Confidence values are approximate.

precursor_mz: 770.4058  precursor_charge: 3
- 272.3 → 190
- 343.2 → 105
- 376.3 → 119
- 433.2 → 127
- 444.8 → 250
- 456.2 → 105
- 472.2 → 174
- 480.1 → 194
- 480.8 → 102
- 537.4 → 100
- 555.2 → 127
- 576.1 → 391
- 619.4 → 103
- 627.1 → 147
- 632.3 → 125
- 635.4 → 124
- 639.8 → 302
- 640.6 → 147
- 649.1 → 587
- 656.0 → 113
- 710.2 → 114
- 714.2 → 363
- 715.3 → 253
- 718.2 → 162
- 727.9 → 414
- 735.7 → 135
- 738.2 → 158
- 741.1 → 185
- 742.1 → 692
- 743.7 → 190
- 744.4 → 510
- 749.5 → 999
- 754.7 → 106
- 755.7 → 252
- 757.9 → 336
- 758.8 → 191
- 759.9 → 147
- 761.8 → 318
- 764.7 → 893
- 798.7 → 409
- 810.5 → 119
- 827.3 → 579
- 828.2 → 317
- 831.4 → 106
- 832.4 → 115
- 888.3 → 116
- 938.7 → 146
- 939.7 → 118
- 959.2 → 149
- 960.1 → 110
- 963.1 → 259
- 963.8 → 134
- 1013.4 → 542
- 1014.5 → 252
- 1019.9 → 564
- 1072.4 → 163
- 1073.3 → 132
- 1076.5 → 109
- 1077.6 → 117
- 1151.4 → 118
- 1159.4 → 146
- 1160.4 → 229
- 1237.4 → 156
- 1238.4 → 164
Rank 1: [TMT6plex]-LEC[Carbamidomethyl]QQALSHWLSNQIPR
Assignment confidence: secure
Mods: a TMT 6/10/11-plex tag on the N-terminus and carbamidomethylation on C3; Elemental formula: C98[13C]4H162N29[15N]O29S; Calculated monoisotopic mass: 2308.1949 Da; Precursor mass error: +0.3 ppm; Backbone bonds with an ion: 13 of 16; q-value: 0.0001; From protein: Rho GTPase-activating protein 23 (Arhgap23, Q69ZH9); Species: Mus musculus; Precursor neutral mass: 2308.196 Da; Order not shown by the fragments: N13-Q14, P16-R17
Fragment annotation: {"343.2": "b1", "472.2": "b2", "576.1": "y9++", "619.4": "y10++", "627.1": "y5", "632.3": "b3", "639.8": "b9-H2O++", "649.1": "b9++", "714.2": "y6", "742.1": "b10++", "764.7": "precursor-H2O+++", "798.7": "b11++", "827.3": "y7", "828.2": "y7 M+1", "888.3": "b5", "959.2": "b6", "960.1": "b6 M+1", "963.1": "b14++", "1013.4": "y8", "1014.5": "y8 M+1", "1019.9": "b15++", "1072.4": "b7", "1073.3": "b7 M+1", "1159.4": "b8", "1237.4": "y10"}

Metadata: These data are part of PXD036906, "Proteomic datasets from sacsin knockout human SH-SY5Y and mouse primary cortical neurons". Sample species: Mus musculus. Enzymatic digestion was performed using trypsin. Spectra were acquired by CID fragmentation. Fragment tolerance: 0.5 m/z.